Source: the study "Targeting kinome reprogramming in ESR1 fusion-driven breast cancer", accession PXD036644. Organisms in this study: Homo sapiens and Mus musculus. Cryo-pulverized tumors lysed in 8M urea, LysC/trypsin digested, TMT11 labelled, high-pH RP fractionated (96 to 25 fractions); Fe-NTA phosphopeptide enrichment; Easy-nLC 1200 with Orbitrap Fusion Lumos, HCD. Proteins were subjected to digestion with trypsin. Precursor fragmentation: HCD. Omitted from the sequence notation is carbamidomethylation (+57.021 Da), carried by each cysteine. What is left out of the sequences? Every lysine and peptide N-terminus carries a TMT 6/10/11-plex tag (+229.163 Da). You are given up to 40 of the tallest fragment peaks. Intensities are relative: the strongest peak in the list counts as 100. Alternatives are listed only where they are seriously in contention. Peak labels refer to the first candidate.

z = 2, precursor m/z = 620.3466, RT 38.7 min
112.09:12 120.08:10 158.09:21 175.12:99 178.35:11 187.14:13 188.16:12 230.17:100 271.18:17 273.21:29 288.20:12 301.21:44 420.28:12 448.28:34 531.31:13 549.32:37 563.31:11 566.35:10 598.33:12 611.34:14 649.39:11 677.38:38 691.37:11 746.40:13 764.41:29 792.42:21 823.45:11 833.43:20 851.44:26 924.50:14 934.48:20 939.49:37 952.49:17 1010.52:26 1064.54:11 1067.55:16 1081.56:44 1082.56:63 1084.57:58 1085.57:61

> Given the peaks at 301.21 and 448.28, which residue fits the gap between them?
With a residue mass of 147.07, phenylalanine (F) matches the gap of 147.07.

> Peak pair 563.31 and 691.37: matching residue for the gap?
With a residue mass of 128.06, glutamine (Q) matches the gap of 128.06.

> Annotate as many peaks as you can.
y1 +R 175.12, y2 +L 288.20, y5 +SST 563.31, y6 +Q 691.37, y7 +T 792.42, y8 +F 939.49, b1 +A 301.21, b2 +F 448.28, b3 +T 549.32, b4 +Q 677.38, b5 +S 764.41, b6 +S 851.44, b7 +T 952.49, y1-NH3 158.09, y2-NH3 271.18, b3-H2O 531.31, b5-H2O 746.40, b6-H2O 833.43, b7-H2O 934.48, a1 273.21, a2 420.28, a4 649.39, a6 823.45, a7 924.50, p-H2O^2 611.34, imm. R-NH3 112.09, imm. F 120.08, intact tag 230.17

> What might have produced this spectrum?
- AFTQSSTLR [99%]

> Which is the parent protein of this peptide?
Zinc finger protein 574 (ZNF574, Q6ZN55, Homo sapiens), residues 559 to 567 (other genes whose proteins hold it: 1).

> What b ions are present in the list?
b1, b2, b3, b4, b5, b6 and b7.

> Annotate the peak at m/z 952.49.
That's b7 at m/z 952.49, in other words the first 7 residues (AFTQSST), charge 1+.